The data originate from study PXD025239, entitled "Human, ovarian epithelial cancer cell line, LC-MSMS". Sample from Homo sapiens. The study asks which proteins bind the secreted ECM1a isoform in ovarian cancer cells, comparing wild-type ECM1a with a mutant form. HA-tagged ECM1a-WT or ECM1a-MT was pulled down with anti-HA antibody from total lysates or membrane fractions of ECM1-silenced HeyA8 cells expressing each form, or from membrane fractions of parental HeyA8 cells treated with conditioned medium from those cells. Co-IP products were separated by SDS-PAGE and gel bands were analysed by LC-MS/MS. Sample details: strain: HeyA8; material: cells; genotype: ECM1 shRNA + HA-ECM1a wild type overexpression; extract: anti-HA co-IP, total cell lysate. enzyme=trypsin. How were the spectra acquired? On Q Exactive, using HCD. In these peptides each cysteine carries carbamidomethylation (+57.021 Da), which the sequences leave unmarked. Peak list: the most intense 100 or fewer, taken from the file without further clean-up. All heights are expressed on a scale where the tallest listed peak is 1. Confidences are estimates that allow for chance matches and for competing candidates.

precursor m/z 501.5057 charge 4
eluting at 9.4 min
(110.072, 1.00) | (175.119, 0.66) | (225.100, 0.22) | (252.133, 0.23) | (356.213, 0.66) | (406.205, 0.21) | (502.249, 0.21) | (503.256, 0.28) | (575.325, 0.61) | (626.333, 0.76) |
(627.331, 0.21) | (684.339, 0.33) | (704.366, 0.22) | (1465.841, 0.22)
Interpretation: LGRQGNLSSSGNQEGSQKR
Probability correct: 0.60
Also possible: something else 0.40
Neutral mass: 2001.994 Da
Explained peaks:
626.333,b6
175.119,y1
575.325,y5
704.366,y6